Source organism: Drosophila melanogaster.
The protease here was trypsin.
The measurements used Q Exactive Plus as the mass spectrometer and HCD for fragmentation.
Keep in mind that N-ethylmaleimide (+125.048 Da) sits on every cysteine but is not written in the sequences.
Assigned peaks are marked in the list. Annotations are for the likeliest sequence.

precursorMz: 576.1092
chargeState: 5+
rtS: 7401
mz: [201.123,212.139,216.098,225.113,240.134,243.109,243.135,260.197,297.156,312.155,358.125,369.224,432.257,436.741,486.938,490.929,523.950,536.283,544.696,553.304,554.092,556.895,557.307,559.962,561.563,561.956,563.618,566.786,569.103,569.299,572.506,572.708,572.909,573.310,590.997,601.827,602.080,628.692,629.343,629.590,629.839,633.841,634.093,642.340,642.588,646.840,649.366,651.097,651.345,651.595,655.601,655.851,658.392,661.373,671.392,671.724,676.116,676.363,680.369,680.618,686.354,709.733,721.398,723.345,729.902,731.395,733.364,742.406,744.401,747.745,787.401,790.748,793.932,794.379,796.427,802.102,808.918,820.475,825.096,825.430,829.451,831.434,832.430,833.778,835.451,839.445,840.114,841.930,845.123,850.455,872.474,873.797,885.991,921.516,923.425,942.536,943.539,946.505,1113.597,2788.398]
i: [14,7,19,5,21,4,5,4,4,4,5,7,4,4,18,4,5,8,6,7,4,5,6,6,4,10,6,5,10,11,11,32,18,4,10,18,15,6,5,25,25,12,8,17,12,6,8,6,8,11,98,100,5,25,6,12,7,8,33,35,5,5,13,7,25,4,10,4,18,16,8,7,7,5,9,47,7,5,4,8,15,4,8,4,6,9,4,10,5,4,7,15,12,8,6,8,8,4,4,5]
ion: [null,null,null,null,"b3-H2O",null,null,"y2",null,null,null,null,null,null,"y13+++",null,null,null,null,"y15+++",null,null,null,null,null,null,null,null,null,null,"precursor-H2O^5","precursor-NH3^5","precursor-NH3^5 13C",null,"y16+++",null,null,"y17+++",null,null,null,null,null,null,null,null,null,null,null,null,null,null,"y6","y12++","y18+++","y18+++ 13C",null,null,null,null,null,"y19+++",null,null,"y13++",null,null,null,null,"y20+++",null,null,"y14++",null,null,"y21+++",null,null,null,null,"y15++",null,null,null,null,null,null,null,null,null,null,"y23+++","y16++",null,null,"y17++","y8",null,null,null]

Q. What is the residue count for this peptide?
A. 26 residues in total.

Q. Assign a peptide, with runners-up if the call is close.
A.
1) GTVSQYNDKLLAQHGIHAERPPFGIK (0.99)

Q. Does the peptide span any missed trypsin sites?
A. Count: 1. Location: after K9.

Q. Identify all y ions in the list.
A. y2, y6, y8, y12, y13, y14, y15, y16, y17, y18, y19, y20, y21 and y23.